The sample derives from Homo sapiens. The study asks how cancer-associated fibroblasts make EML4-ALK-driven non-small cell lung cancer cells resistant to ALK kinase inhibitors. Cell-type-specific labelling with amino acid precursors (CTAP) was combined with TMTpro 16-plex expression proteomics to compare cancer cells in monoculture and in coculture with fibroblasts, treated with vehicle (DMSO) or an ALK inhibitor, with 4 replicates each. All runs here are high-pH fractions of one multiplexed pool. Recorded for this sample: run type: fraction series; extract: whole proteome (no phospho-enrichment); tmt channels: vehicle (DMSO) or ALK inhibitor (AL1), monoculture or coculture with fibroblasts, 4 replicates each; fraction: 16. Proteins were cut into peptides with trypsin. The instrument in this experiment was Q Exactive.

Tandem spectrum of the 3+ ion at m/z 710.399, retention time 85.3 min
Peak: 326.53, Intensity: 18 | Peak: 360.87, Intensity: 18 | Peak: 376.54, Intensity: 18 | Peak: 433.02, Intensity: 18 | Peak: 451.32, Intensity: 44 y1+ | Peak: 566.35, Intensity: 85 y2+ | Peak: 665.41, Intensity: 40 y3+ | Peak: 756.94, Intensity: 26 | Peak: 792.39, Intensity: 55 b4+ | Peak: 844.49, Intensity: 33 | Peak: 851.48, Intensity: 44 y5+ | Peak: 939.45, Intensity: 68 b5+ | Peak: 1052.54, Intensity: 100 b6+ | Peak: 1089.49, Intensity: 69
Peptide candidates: {"(+304.21)-DEGWFLILGEVDK(+304.21)": "high, 99%"}
Modified residues: a TMTpro tag on the N-terminus and a TMTpro tag on K13
Elemental formula: C87[13C]14H155N17[15N]4O28
Calculated monoisotopic mass: 2128.1702 Da
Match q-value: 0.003
Species: Homo sapiens
Observed mass: 2128.175 Da
Order taken from the database: D1-W4, G9-E10